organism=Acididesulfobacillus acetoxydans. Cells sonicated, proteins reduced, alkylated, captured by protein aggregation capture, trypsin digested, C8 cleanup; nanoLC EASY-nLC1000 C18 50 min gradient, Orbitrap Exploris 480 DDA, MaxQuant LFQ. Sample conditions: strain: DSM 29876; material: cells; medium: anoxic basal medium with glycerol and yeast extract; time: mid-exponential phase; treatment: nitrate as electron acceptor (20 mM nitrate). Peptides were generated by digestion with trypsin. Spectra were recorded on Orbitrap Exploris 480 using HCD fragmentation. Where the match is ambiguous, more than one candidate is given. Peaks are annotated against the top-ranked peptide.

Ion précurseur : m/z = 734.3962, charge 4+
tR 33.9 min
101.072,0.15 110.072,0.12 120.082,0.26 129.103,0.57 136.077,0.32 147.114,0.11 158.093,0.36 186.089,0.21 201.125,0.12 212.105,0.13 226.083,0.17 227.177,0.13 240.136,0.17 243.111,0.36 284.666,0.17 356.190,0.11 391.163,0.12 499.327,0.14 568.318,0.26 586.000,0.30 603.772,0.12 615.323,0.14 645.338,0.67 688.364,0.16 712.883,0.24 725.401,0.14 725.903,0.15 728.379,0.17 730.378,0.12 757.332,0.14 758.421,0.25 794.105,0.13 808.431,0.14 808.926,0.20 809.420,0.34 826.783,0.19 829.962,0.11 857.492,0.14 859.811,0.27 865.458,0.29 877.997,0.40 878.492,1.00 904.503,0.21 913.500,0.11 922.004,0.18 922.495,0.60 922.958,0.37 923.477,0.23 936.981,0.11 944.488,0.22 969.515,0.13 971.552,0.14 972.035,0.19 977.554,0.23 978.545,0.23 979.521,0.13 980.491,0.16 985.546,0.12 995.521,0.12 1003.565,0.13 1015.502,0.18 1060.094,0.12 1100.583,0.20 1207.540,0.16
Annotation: y1 = 147.114, y5 = 645.338, y6 = 758.421, y7 = 857.492, y8 = 985.546, y9 = 1100.583, y12(2+) = 712.883, b2 = 186.089, y1-H2O = 129.103, a2 = 158.093, immonium Q = 101.072, immonium H = 110.072, immonium Y = 136.077
Assignment: NATVDKLLNEAVQNPNLDQVIPTYHK, fairly confident
Modified residues: none; Elemental formula: C129H208N36O42; Theoretical neutral mass: 2933.5247 Da; Error: +10.6 ppm; Explained intensity: 25%; Cleavages seen: 8 of 25; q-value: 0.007; From protein: Periplasmic oligopeptide-binding protein (DEACI_1014, A0A8S0WWL1); Precursor neutral mass: 2933.556 Da; Order not fixed by the main ion series: N1-A2, T3-N14, P15-L17, P22-H25